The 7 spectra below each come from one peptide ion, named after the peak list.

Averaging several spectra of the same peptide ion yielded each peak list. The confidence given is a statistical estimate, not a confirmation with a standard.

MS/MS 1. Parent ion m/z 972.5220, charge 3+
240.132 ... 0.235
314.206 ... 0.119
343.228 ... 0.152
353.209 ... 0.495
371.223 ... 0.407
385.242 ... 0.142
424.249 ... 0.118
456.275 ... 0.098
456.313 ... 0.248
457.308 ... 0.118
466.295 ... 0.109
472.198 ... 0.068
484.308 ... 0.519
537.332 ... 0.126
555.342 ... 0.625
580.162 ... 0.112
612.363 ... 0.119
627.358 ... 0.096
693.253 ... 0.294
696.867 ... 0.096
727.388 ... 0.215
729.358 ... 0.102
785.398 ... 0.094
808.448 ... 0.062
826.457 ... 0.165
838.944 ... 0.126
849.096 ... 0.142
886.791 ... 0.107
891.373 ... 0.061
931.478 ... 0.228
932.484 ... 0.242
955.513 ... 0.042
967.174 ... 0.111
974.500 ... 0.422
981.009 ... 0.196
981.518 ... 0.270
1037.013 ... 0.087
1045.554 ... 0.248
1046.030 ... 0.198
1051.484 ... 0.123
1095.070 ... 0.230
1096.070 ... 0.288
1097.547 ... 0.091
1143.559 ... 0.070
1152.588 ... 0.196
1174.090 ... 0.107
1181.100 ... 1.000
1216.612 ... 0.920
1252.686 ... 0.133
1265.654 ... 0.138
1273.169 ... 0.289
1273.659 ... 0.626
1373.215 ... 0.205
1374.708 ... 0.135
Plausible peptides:
1. AVSILAGDVEVGQVANKPSYITEWQIK | 0.90
Modifications: none
Calculated mass: 2914.5440 Da
Peak labels:
240.132 ... 0.235 (b3-H2O)
314.206 ... 0.119 (SIL internal)
343.228 ... 0.152 (a4)
353.209 ... 0.495 (b4-H2O)
371.223 ... 0.407 (b4)
385.242 ... 0.142 (SILA internal)
424.249 ... 0.118 (?)
456.275 ... 0.098 (?)
456.313 ... 0.248 (a5)
457.308 ... 0.118 (?)
466.295 ... 0.109 (b5-H2O)
472.198 ... 0.068 (?)
484.308 ... 0.519 (b5)
537.332 ... 0.126 (b6-H2O)
555.342 ... 0.625 (b6)
580.162 ... 0.112 (?)
612.363 ... 0.119 (b7)
627.358 ... 0.096 (?)
693.253 ... 0.294 (?)
696.867 ... 0.096 (y11++)
727.388 ... 0.215 (b8)
729.358 ... 0.102 (?)
785.398 ... 0.094 (?)
808.448 ... 0.062 (b9-H2O)
826.457 ... 0.165 (b9)
838.944 ... 0.126 (y14++)
849.096 ... 0.142 (?)
886.791 ... 0.107 (y24+++)
891.373 ... 0.061 (?)
931.478 ... 0.228 (y16++)
932.484 ... 0.242 (?)
955.513 ... 0.042 (b10)
967.174 ... 0.111 (?)
974.500 ... 0.422 (?)
981.009 ... 0.196 (y17++)
981.518 ... 0.270 (y17++ M+1)
1037.013 ... 0.087 (y18-NH3++)
1045.554 ... 0.248 (y18++)
1046.030 ... 0.198 (?)
1051.484 ... 0.123 (?)
1095.070 ... 0.230 (y19++)
1096.070 ... 0.288 (?)
1097.547 ... 0.091 (?)
1143.559 ... 0.070 (y20-H2O++)
1152.588 ... 0.196 (y20++)
1174.090 ... 0.107 (?)
1181.100 ... 1.000 (y21++)
1216.612 ... 0.920 (y22++)
1252.686 ... 0.133 (?)
1265.654 ... 0.138 (?)
1273.169 ... 0.289 (y23++)
1273.659 ... 0.626 (y23++ M+1)
1373.215 ... 0.205 (y25++)
1374.708 ... 0.135 (y11-H2O)

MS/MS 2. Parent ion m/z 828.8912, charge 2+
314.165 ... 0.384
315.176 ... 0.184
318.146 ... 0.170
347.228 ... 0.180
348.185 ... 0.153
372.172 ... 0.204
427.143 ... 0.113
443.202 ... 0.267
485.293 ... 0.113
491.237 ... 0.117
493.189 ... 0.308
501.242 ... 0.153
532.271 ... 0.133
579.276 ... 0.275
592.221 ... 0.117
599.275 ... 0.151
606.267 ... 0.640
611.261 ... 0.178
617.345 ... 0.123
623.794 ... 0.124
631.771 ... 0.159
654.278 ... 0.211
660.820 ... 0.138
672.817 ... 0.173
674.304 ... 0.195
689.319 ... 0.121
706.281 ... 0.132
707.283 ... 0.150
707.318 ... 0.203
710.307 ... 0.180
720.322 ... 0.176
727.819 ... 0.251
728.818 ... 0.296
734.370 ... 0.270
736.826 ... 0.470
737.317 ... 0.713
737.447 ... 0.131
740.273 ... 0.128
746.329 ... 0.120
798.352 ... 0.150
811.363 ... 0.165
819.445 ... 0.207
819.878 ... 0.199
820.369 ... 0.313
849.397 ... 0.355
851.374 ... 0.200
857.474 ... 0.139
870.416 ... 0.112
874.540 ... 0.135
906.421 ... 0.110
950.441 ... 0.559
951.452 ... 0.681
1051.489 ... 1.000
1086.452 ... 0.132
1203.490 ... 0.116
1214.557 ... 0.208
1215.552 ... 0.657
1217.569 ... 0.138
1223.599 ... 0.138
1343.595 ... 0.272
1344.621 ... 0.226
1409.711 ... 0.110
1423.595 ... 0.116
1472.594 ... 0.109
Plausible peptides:
1. AIEEYTTDYSHISK | 0.99
Modifications: none
Calculated mass: 1655.7679 Da
Peak labels:
314.165 ... 0.384 (b3)
315.176 ... 0.184 (?)
318.146 ... 0.170 (?)
347.228 ... 0.180 (y3)
348.185 ... 0.153 (?)
372.172 ... 0.204 (IEE internal)
427.143 ... 0.113 (?)
443.202 ... 0.267 (b4)
485.293 ... 0.113 (?)
491.237 ... 0.117 (?)
493.189 ... 0.308 (?)
501.242 ... 0.153 (YSHI internal)
532.271 ... 0.133 (?)
579.276 ... 0.275 (?)
592.221 ... 0.117 (?)
599.275 ... 0.151 (y10-NH3++)
606.267 ... 0.640 (b5)
611.261 ... 0.178 (?)
617.345 ... 0.123 (?)
623.794 ... 0.124 (?)
631.771 ... 0.159 (?)
654.278 ... 0.211 (?)
660.820 ... 0.138 (?)
672.817 ... 0.173 (?)
674.304 ... 0.195 (?)
689.319 ... 0.121 (b6-H2O)
706.281 ... 0.132 (?)
707.283 ... 0.150 (?)
707.318 ... 0.203 (b6)
710.307 ... 0.180 (?)
720.322 ... 0.176 (?)
727.819 ... 0.251 (y12-H2O++)
728.818 ... 0.296 (?)
734.370 ... 0.270 (y6)
736.826 ... 0.470 (y12++)
737.317 ... 0.713 (y12++ M+1)
737.447 ... 0.131 (?)
740.273 ... 0.128 (?)
746.329 ... 0.120 (?)
798.352 ... 0.150 (?)
811.363 ... 0.165 (?)
819.445 ... 0.207 (?)
819.878 ... 0.199 (precursor-H2O++)
820.369 ... 0.313 (precursor-NH3++)
849.397 ... 0.355 (y7)
851.374 ... 0.200 (?)
857.474 ... 0.139 (?)
870.416 ... 0.112 (?)
874.540 ... 0.135 (?)
906.421 ... 0.110 (?)
950.441 ... 0.559 (y8)
951.452 ... 0.681 (?)
1051.489 ... 1.000 (y9)
1086.452 ... 0.132 (b9)
1203.490 ... 0.116 (?)
1214.557 ... 0.208 (y10)
1215.552 ... 0.657 (?)
1217.569 ... 0.138 (?)
1223.599 ... 0.138 (?)
1343.595 ... 0.272 (y11)
1344.621 ... 0.226 (y11 M+1)
1409.711 ... 0.110 (?)
1423.595 ... 0.116 (b12)
1472.594 ... 0.109 (y12)

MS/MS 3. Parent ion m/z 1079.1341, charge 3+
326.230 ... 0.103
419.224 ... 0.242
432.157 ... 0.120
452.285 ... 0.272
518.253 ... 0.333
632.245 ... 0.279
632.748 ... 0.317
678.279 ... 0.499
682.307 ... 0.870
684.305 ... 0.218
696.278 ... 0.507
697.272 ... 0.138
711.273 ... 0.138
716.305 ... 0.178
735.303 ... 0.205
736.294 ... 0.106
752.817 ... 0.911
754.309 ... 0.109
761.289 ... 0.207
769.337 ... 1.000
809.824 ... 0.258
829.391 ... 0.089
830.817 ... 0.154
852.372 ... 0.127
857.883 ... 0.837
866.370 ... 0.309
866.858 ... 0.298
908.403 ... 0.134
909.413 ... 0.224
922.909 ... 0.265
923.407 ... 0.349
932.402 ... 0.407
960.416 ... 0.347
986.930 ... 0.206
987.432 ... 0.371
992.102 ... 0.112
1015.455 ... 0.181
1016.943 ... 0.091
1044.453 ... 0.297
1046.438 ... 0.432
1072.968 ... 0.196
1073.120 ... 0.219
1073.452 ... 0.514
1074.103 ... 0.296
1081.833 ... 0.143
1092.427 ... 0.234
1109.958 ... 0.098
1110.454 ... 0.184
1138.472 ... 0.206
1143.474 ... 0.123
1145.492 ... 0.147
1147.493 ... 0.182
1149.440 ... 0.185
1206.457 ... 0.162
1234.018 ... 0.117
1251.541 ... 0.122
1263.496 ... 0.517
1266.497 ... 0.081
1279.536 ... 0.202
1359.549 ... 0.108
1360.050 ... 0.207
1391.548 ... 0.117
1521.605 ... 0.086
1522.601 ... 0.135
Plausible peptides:
1. AIDFAC[Carbamidomethyl]GPQGGADC[Carbamidomethyl]TPILQGGGC[Carbamidomethyl]YSPDTAAAH | 0.99
Modifications: carbamidomethylation on C6, carbamidomethylation on C14 and carbamidomethylation on C23
Calculated mass: 3234.3805 Da
Peak labels:
326.230 ... 0.103 (?)
419.224 ... 0.242 (?)
432.157 ... 0.120 (?)
452.285 ... 0.272 (PILQ internal)
518.253 ... 0.333 (b5)
632.245 ... 0.279 (y13++)
632.748 ... 0.317 (y13++ M+1)
678.279 ... 0.499 (b6)
682.307 ... 0.870 (y7)
684.305 ... 0.218 (?)
696.278 ... 0.507 (y14++)
697.272 ... 0.138 (?)
711.273 ... 0.138 (?)
716.305 ... 0.178 (?)
735.303 ... 0.205 (b7)
736.294 ... 0.106 (b7 M+1)
752.817 ... 0.911 (y15++)
754.309 ... 0.109 (?)
761.289 ... 0.207 (?)
769.337 ... 1.000 (y8)
809.824 ... 0.258 (?)
829.391 ... 0.089 (?)
830.817 ... 0.154 (?)
852.372 ... 0.127 (?)
857.883 ... 0.837 (y17++)
866.370 ... 0.309 (?)
866.858 ... 0.298 (?)
908.403 ... 0.134 (y18++)
909.413 ... 0.224 (?)
922.909 ... 0.265 (?)
923.407 ... 0.349 (?)
932.402 ... 0.407 (y9)
960.416 ... 0.347 (b9)
986.930 ... 0.206 (?)
987.432 ... 0.371 (?)
992.102 ... 0.112 (?)
1015.455 ... 0.181 (?)
1016.943 ... 0.091 (?)
1044.453 ... 0.297 (?)
1046.438 ... 0.432 (?)
1072.968 ... 0.196 (?)
1073.120 ... 0.219 (precursor-H2O+++)
1073.452 ... 0.514 (precursor-NH3+++)
1074.103 ... 0.296 (?)
1081.833 ... 0.143 (?)
1092.427 ... 0.234 (y10)
1109.958 ... 0.098 (y22++)
1110.454 ... 0.184 (y22++ M+1)
1138.472 ... 0.206 (y23++)
1143.474 ... 0.123 (?)
1145.492 ... 0.147 (b12)
1147.493 ... 0.182 (?)
1149.440 ... 0.185 (y11)
1206.457 ... 0.162 (y12)
1234.018 ... 0.117 (?)
1251.541 ... 0.122 (?)
1263.496 ... 0.517 (y13)
1266.497 ... 0.081 (?)
1279.536 ... 0.202 (y26++)
1359.549 ... 0.108 (y27++)
1360.050 ... 0.207 (y27++ M+1)
1391.548 ... 0.117 (y14)
1521.605 ... 0.086 (b15)
1522.601 ... 0.135 (b15 M+1)

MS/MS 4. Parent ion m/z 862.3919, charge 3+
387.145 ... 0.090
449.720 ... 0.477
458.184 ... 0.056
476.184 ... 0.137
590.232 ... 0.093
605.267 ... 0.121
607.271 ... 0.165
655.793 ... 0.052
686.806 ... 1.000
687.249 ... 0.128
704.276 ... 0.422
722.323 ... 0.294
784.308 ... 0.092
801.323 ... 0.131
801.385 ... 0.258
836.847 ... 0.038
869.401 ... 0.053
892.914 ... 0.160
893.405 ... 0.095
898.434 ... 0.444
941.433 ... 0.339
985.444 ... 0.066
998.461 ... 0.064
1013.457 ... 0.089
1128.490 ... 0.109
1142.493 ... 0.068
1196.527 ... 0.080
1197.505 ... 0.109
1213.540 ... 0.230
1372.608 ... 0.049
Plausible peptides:
1. DTSTANNPPPFAPFDDPPVDMPSR | 0.90
Modifications: none
Calculated mass: 2584.1540 Da
Peak labels:
387.145 ... 0.090 (b4-H2O)
449.720 ... 0.477 (y8++)
458.184 ... 0.056 (b5-H2O)
476.184 ... 0.137 (b5)
590.232 ... 0.093 (b6)
605.267 ... 0.121 (y5)
607.271 ... 0.165 (?)
655.793 ... 0.052 (?)
686.806 ... 1.000 (y12++)
687.249 ... 0.128 (b7-NH3)
704.276 ... 0.422 (b7)
722.323 ... 0.294 (y13++)
784.308 ... 0.092 (b8-NH3)
801.323 ... 0.131 (b8)
801.385 ... 0.258 (y7)
836.847 ... 0.038 (?)
869.401 ... 0.053 (?)
892.914 ... 0.160 (y16++)
893.405 ... 0.095 (y16++ M+1)
898.434 ... 0.444 (y8)
941.433 ... 0.339 (y17++)
985.444 ... 0.066 (?)
998.461 ... 0.064 (y18++)
1013.457 ... 0.089 (y9)
1128.490 ... 0.109 (y10)
1142.493 ... 0.068 (b11)
1196.527 ... 0.080 (b12-NH3)
1197.505 ... 0.109 (?)
1213.540 ... 0.230 (b12)
1372.608 ... 0.049 (y12)

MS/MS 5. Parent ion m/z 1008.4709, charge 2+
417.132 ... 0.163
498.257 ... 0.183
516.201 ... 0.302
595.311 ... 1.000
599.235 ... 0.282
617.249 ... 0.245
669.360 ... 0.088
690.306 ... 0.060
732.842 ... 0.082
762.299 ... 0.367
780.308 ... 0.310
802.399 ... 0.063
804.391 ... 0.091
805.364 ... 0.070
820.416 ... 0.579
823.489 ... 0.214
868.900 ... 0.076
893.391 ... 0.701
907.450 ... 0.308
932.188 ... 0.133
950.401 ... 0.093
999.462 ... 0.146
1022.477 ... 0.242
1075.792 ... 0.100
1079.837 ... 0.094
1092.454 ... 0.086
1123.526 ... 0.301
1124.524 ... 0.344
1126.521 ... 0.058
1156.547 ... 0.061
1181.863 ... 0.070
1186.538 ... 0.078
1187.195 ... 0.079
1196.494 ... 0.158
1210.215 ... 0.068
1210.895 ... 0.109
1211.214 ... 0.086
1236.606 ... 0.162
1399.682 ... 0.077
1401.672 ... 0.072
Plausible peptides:
1. DDWVTYITDSPQPPPER | 0.99
Modifications: none
Calculated mass: 2014.9272 Da
Peak labels:
417.132 ... 0.163 (b3)
498.257 ... 0.183 (y4)
516.201 ... 0.302 (b4)
595.311 ... 1.000 (y5)
599.235 ... 0.282 (b5-H2O)
617.249 ... 0.245 (b5)
669.360 ... 0.088 (?)
690.306 ... 0.060 (?)
732.842 ... 0.082 (?)
762.299 ... 0.367 (b6-H2O)
780.308 ... 0.310 (b6)
802.399 ... 0.063 (?)
804.391 ... 0.091 (?)
805.364 ... 0.070 (?)
820.416 ... 0.579 (y7)
823.489 ... 0.214 (?)
868.900 ... 0.076 (?)
893.391 ... 0.701 (b7)
907.450 ... 0.308 (y8)
932.188 ... 0.133 (?)
950.401 ... 0.093 (?)
999.462 ... 0.146 (precursor-H2O++)
1022.477 ... 0.242 (y9)
1075.792 ... 0.100 (?)
1079.837 ... 0.094 (?)
1092.454 ... 0.086 (?)
1123.526 ... 0.301 (y10)
1124.524 ... 0.344 (y10 M+1)
1126.521 ... 0.058 (?)
1156.547 ... 0.061 (?)
1181.863 ... 0.070 (?)
1186.538 ... 0.078 (?)
1187.195 ... 0.079 (?)
1196.494 ... 0.158 (b10)
1210.215 ... 0.068 (?)
1210.895 ... 0.109 (?)
1211.214 ... 0.086 (?)
1236.606 ... 0.162 (y11)
1399.682 ... 0.077 (?)
1401.672 ... 0.072 (?)

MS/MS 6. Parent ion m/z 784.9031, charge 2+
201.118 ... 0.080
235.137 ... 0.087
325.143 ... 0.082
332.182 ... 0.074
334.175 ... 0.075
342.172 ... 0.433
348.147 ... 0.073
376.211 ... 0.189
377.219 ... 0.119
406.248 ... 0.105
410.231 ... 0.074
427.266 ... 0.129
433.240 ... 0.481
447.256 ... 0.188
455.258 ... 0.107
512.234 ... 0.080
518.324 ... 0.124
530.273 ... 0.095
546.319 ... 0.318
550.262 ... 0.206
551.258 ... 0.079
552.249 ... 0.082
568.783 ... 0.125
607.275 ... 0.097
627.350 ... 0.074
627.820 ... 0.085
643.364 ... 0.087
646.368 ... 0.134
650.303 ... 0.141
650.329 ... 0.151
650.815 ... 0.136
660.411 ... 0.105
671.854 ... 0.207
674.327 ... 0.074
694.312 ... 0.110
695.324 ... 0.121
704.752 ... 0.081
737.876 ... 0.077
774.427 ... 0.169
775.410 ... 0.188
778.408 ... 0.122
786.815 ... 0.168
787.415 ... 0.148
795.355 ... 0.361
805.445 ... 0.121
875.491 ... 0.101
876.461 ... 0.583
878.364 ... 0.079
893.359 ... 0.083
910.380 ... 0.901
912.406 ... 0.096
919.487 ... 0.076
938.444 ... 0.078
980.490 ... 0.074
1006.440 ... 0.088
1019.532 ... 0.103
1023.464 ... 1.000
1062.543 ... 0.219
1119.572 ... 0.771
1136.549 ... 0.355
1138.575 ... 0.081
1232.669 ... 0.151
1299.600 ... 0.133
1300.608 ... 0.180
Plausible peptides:
1. AVVYIIDTSGSMQGK | 0.99
Modifications: none
Calculated mass: 1567.7916 Da
Peak labels:
201.118 ... 0.080 (?)
235.137 ... 0.087 (?)
325.143 ... 0.082 (?)
332.182 ... 0.074 (y3)
334.175 ... 0.075 (?)
342.172 ... 0.433 (?)
348.147 ... 0.073 (?)
376.211 ... 0.189 (?)
377.219 ... 0.119 (?)
406.248 ... 0.105 (?)
410.231 ... 0.074 (?)
427.266 ... 0.129 (?)
433.240 ... 0.481 (b4)
447.256 ... 0.188 (?)
455.258 ... 0.107 (?)
512.234 ... 0.080 (y10++)
518.324 ... 0.124 (a5)
530.273 ... 0.095 (?)
546.319 ... 0.318 (b5)
550.262 ... 0.206 (y5)
551.258 ... 0.079 (y5 M+1)
552.249 ... 0.082 (?)
568.783 ... 0.125 (y11++)
607.275 ... 0.097 (y6)
627.350 ... 0.074 (?)
627.820 ... 0.085 (?)
643.364 ... 0.087 (?)
646.368 ... 0.134 (?)
650.303 ... 0.141 (y12++)
650.329 ... 0.151 (?)
650.815 ... 0.136 (y12++ M+1)
660.411 ... 0.105 (?)
671.854 ... 0.207 (?)
674.327 ... 0.074 (?)
694.312 ... 0.110 (y7)
695.324 ... 0.121 (?)
704.752 ... 0.081 (?)
737.876 ... 0.077 (?)
774.427 ... 0.169 (b7)
775.410 ... 0.188 (?)
778.408 ... 0.122 (?)
786.815 ... 0.168 (?)
787.415 ... 0.148 (?)
795.355 ... 0.361 (y8)
805.445 ... 0.121 (?)
875.491 ... 0.101 (b8)
876.461 ... 0.583 (?)
878.364 ... 0.079 (?)
893.359 ... 0.083 (y9-NH3)
910.380 ... 0.901 (y9)
912.406 ... 0.096 (?)
919.487 ... 0.076 (?)
938.444 ... 0.078 (?)
980.490 ... 0.074 (?)
1006.440 ... 0.088 (y10-NH3)
1019.532 ... 0.103 (b10)
1023.464 ... 1.000 (y10)
1062.543 ... 0.219 (?)
1119.572 ... 0.771 (?)
1136.549 ... 0.355 (y11)
1138.575 ... 0.081 (?)
1232.669 ... 0.151 (?)
1299.600 ... 0.133 (y12)
1300.608 ... 0.180 (y12 M+1)

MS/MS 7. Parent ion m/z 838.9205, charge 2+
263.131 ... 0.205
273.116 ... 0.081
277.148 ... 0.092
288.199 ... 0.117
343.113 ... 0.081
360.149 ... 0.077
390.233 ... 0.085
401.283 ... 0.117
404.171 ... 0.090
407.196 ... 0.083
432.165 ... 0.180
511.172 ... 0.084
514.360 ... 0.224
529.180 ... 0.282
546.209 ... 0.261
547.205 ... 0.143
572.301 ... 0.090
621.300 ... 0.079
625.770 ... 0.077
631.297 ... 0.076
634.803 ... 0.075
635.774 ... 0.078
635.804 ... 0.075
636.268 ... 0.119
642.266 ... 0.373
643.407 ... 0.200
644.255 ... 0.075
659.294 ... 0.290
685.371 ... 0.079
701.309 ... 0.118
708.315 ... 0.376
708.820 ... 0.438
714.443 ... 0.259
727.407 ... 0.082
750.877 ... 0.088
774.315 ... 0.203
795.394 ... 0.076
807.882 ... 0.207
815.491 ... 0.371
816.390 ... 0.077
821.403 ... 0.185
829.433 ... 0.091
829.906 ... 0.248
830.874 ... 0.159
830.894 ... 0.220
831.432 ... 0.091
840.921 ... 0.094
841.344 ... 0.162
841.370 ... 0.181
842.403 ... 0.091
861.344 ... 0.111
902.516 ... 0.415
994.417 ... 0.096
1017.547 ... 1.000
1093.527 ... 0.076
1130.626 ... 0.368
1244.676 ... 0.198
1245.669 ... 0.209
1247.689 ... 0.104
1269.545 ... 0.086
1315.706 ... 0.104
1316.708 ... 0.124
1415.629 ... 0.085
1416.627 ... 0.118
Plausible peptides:
1. ASDSAN[Deamidated]LDSTAELLLR | 0.99
Modifications: deamidation on N6
Calculated mass: 1675.8265 Da
Peak labels:
263.131 ... 0.205 (?)
273.116 ... 0.081 (?)
277.148 ... 0.092 (?)
288.199 ... 0.117 (y2)
343.113 ... 0.081 (b4-H2O)
360.149 ... 0.077 (?)
390.233 ... 0.085 (?)
401.283 ... 0.117 (y3)
404.171 ... 0.090 (a5)
407.196 ... 0.083 (?)
432.165 ... 0.180 (b5)
511.172 ... 0.084 (?)
514.360 ... 0.224 (y4)
529.180 ... 0.282 (b6-H2O)
546.209 ... 0.261 (?)
547.205 ... 0.143 (b6)
572.301 ... 0.090 (?)
621.300 ... 0.079 (?)
625.770 ... 0.077 (?)
631.297 ... 0.076 (?)
634.803 ... 0.075 (?)
635.774 ... 0.078 (?)
635.804 ... 0.075 (?)
636.268 ... 0.119 (?)
642.266 ... 0.373 (b7-H2O)
643.407 ... 0.200 (y5)
644.255 ... 0.075 (?)
659.294 ... 0.290 (?)
685.371 ... 0.079 (?)
701.309 ... 0.118 (?)
708.315 ... 0.376 (?)
708.820 ... 0.438 (?)
714.443 ... 0.259 (y6)
727.407 ... 0.082 (?)
750.877 ... 0.088 (y14-H2O++)
774.315 ... 0.203 (?)
795.394 ... 0.076 (?)
807.882 ... 0.207 (?)
815.491 ... 0.371 (y7)
816.390 ... 0.077 (?)
821.403 ... 0.185 (?)
829.433 ... 0.091 (?)
829.906 ... 0.248 (precursor-H2O++)
830.874 ... 0.159 (?)
830.894 ... 0.220 (?)
831.432 ... 0.091 (?)
840.921 ... 0.094 (?)
841.344 ... 0.162 (?)
841.370 ... 0.181 (?)
842.403 ... 0.091 (?)
861.344 ... 0.111 (?)
902.516 ... 0.415 (y8)
994.417 ... 0.096 (?)
1017.547 ... 1.000 (y9)
1093.527 ... 0.076 (?)
1130.626 ... 0.368 (y10)
1244.676 ... 0.198 (?)
1245.669 ... 0.209 (y11)
1247.689 ... 0.104 (?)
1269.545 ... 0.086 (?)
1315.706 ... 0.104 (?)
1316.708 ... 0.124 (y12)
1415.629 ... 0.085 (?)
1416.627 ... 0.118 (?)

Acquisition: Sample origin: Zea mays. Fragmentation | CID.